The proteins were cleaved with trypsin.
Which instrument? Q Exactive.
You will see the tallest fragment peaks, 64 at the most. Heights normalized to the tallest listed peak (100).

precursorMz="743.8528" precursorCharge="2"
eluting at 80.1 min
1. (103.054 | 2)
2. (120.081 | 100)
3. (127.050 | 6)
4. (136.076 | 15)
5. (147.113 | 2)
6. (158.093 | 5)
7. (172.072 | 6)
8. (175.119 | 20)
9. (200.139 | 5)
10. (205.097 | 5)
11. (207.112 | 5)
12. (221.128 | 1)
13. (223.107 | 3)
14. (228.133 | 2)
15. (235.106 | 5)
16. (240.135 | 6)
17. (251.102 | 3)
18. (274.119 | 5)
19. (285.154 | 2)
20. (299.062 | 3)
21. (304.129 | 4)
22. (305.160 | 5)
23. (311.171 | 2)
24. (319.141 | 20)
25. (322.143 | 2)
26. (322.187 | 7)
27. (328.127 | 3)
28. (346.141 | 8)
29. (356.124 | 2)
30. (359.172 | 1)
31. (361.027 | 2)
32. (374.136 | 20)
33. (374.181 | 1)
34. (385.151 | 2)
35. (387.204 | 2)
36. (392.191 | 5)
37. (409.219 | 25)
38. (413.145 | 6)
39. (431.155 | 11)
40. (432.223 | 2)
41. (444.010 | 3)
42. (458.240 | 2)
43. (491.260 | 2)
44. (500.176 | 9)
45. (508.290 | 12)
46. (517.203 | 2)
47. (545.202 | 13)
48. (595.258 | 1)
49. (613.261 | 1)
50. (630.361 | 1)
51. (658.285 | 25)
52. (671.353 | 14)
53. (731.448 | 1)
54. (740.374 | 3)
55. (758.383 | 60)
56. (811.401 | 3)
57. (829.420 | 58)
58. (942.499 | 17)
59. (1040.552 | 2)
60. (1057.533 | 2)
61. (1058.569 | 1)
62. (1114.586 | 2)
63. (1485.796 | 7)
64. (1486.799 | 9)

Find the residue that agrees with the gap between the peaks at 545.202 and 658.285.
Gap 113.083: leucine or isoleucine (L/I), residue mass 113.084.

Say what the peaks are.
imm. F: 120.081
imm. Y: 136.076
y(1)-NH3: 158.093
GN internal: 172.072
y(1): 175.119
NL-CO internal: 200.139
FG internal: 205.097
SF-CO internal: 207.112
SY-CO internal: 223.107
NL internal: 228.133
SF internal: 235.106
SY internal: 251.102
GNL internal: 285.154
ASY-H2O internal: 304.129
y(2)-NH3: 305.160
FGN internal: 319.141
ASY internal: 322.143
y(2): 322.187
a(3): 346.141
b(3)-H2O: 356.124
b(3): 374.136
y(3)-NH3: 392.191
y(3): 409.219
b(4)-H2O: 413.145
b(4): 431.155
FGNL internal: 432.223
y(4)-NH3: 491.260
y(4): 508.290
a(5): 517.203
b(5): 545.202
b(6): 658.285
y(5): 671.353
y(6)-H2O: 740.374
y(6): 758.383
y(7)-H2O: 811.401
y(7): 829.420
y(8): 942.499

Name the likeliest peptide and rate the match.
[-17.0265]-QDFGNLASYVSFR - 0.99

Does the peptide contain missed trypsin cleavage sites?
No missed sites.

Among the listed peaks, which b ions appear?
b3, b4, b5 and b6.

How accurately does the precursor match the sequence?
Error in ppm: +1.5 (calculated m/z 743.8517).

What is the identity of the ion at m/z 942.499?
The peak at m/z 942.499 is the ion y(8), which here means the last 8 residues (LASYVSFR), charge 1+.